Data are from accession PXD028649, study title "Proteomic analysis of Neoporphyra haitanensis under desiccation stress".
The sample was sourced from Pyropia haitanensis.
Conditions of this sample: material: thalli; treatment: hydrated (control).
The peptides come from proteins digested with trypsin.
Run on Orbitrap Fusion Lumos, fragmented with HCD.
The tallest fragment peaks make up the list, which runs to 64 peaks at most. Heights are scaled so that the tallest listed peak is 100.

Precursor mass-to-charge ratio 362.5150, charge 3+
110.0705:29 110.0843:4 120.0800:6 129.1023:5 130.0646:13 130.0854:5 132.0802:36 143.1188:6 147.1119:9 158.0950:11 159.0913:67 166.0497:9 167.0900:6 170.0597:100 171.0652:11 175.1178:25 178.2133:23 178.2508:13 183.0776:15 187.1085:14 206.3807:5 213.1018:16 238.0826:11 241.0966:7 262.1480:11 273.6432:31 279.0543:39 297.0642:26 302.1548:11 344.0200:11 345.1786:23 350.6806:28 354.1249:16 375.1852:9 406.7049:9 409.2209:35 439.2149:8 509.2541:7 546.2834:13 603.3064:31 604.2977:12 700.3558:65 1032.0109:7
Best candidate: WAQPGHFSR
Confidence in the match: very high
Other contenders: none found
Calculated mass: 1084.5203 Da | Precursor error: +2.7 ppm | Explained intensity: 43% | Cleavages seen: 6 of 8 | Order taken from the database: W1-Q3
Peaks accounted for: 159.0913: imm(W), 700.3558: y6, 409.2209: y3, 603.3064: y5, 273.6432: y4^2+, 110.0705: imm(H), 350.6806: y6^2+, 175.1178: y1, 546.2834: y4, 262.1480: y2, 158.0950: y1-NH3, 302.1548: y5^2+, 120.0800: imm(F)